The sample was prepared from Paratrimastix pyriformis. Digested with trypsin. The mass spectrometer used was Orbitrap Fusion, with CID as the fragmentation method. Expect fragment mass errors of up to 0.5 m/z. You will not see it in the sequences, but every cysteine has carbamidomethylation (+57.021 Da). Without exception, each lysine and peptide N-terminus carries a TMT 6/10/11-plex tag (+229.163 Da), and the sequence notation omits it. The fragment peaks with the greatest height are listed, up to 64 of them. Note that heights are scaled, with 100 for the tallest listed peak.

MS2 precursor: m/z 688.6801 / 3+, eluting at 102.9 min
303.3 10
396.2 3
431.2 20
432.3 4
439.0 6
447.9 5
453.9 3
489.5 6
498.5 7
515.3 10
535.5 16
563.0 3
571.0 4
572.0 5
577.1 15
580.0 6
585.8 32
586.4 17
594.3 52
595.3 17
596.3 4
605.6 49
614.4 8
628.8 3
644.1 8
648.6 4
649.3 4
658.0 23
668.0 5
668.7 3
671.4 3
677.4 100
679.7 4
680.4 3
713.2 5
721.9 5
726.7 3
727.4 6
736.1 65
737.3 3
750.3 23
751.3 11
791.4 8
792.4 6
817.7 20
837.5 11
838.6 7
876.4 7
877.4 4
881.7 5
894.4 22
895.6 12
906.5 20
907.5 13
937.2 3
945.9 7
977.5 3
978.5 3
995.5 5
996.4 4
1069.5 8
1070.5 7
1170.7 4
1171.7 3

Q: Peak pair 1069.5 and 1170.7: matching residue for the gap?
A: Gap 101.2: threonine (T), residue mass 101.0.

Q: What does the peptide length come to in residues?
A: 16 amino acid residues.

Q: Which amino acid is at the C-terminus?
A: R, arginine.

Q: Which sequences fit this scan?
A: DAVYLDYTGSGVYQQR 0.99

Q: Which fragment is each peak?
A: 303.3 = y2, 431.2 = y3, 432.3 = y3 M+1, 447.9 = y8^2, 498.5 = y9^2, 515.3 = b3, 535.5 = b7^2, 577.1 = b8-H2O^2, 580.0 = y10^2, 585.8 = b8^2, 594.3 = y4, 595.3 = y4 M+1, 605.6 = b9-H2O^2, 614.4 = b9^2, 658.0 = b10^2, 677.4 = b11-H2O^2, 736.1 = b12^2, 750.3 = y6, 751.3 = y6 M+1, 791.4 = b5, 817.7 = b13^2, 837.5 = y7, 838.6 = y7 M+1, 876.4 = y8-H2O, 894.4 = y8, 895.6 = y8 M+1, 906.5 = b6, 907.5 = b6 M+1, 977.5 = y9-H2O, 995.5 = y9, 996.4 = y9 M+1, 1069.5 = b7, 1170.7 = b8, 1171.7 = b8 M+1

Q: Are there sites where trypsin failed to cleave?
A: There are none.

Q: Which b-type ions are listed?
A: b3, b5, b6, b7, b8, b9, b10, b12 and b13.

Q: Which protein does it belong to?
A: Molybdenum cofactor sulfurase (PAPYR_1951, A0ABQ8USH1), residues 95 to 110.

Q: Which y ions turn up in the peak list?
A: y2, y3, y4, y6, y7, y8, y9 and y10.